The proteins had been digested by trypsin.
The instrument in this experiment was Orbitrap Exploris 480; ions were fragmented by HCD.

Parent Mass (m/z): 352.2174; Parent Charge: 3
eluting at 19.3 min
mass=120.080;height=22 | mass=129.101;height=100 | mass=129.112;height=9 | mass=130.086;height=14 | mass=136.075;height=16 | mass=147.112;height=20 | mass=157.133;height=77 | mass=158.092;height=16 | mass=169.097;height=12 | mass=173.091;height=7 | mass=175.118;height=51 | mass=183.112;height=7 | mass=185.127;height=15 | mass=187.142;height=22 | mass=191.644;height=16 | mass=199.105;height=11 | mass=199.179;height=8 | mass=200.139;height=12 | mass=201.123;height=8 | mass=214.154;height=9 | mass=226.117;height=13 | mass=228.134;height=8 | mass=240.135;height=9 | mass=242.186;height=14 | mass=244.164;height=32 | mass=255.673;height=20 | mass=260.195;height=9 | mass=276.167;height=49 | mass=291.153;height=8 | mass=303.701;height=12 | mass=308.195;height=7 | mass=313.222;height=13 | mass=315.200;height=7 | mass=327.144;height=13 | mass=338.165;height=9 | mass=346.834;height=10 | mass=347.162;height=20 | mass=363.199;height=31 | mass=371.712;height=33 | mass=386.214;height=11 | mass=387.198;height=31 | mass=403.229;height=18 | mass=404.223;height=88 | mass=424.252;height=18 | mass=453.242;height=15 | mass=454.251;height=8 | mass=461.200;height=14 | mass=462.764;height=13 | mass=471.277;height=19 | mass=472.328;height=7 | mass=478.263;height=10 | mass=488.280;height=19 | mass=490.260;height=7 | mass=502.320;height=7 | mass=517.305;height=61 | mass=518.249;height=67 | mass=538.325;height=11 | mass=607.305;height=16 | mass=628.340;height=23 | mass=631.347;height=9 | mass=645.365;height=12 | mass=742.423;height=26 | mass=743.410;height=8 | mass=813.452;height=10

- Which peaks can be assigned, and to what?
  y(1)+ 175.12
y(2)+ 276.17
y(3)+ 404.22
y(4)+ 517.31
y(5)+ 645.37
y(6)+ 742.42
y(6)++ 371.71
y(7)+ 813.45
y(8)++ 471.28
b(2)+ 242.19
b(3)+ 313.22
b(5)+ 538.33
y(1)-NH3+ 158.09
y(3)-H2O+ 386.21
y(3)-NH3+ 387.20
y(5)-NH3+ 628.34
y(6)-NH3++ 363.20
y(8)-NH3++ 462.76
imm. R 129.11

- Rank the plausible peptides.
  IKAPQLQTR
Posterior probability: 0.99

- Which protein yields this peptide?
  Eukaryotic translation initiation factor 3 subunit H (eif-3.H, O01974), residues 300 to 308.

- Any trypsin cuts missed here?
  Cleavage was missed after K2, for a total of 1.